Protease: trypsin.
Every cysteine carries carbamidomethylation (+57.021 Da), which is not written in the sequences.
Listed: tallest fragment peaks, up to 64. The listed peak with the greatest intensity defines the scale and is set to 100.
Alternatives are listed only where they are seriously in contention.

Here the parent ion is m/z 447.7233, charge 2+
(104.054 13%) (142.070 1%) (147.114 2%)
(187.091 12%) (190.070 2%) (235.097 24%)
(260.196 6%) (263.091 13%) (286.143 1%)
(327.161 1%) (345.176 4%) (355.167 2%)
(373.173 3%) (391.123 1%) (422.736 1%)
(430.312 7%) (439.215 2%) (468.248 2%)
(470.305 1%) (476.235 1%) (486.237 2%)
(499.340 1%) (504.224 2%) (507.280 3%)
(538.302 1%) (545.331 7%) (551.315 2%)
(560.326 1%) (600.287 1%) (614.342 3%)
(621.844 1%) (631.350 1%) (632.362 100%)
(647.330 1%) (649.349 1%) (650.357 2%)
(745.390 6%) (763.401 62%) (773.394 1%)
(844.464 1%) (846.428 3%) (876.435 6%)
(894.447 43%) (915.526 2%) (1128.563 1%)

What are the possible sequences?
MMSLTPSK, probability 95%

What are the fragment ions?
147.114 is y1 | 545.331 is y5 | 632.362 is y6 | 763.401 is y7 | 263.091 is b2 | 614.342 is y6-H2O | 745.390 is y7-H2O | 235.097 is a2 | 439.215 is parent-NH3^2+ | 894.447 is parent | 286.143 is internal TPS | 104.054 is immonium M